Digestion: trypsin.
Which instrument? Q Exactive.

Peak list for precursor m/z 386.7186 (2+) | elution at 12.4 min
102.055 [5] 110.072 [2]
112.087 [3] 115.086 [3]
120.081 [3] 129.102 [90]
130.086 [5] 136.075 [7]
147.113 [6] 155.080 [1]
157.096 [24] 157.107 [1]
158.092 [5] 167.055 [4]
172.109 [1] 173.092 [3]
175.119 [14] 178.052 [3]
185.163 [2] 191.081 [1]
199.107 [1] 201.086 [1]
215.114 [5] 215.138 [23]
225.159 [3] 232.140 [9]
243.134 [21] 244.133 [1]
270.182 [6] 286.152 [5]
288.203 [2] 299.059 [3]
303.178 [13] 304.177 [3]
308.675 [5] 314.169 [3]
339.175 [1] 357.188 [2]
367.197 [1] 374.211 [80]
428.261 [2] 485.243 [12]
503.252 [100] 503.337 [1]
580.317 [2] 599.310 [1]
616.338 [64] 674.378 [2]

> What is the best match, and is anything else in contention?
#1 GVIEAAGR - almost certain

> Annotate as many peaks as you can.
[(102.055, "imm(E)"), (112.087, "imm(R-NH3)"), (129.102, "a(2)"), (157.096, "b(2)"), (157.107, "y(1)-H2O"), (158.092, "y(1)-NH3"), (173.092, "internal EA-CO"), (175.119, "y(1)"), (201.086, "internal EA"), (215.114, "y(2)-NH3"), (215.138, "internal IE-CO"), (232.140, "y(2)"), (243.134, "internal IE"), (270.182, "b(3)"), (286.152, "y(3)-NH3"), (303.178, "y(3)"), (308.675, "y(6)^2"), (314.169, "internal IEA"), (357.188, "y(4)-NH3"), (374.211, "y(4)"), (485.243, "y(5)-H2O"), (503.252, "y(5)"), (580.317, "b(7)-H2O"), (599.310, "y(6)-NH3"), (616.338, "y(6)")]

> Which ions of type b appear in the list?
b2 and b3.

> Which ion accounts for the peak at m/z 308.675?
The peak at m/z 308.675 belongs to y(6)^2, i.e. the last 6 residues (IEAAGR), charge 2+.

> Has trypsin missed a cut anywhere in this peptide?
No.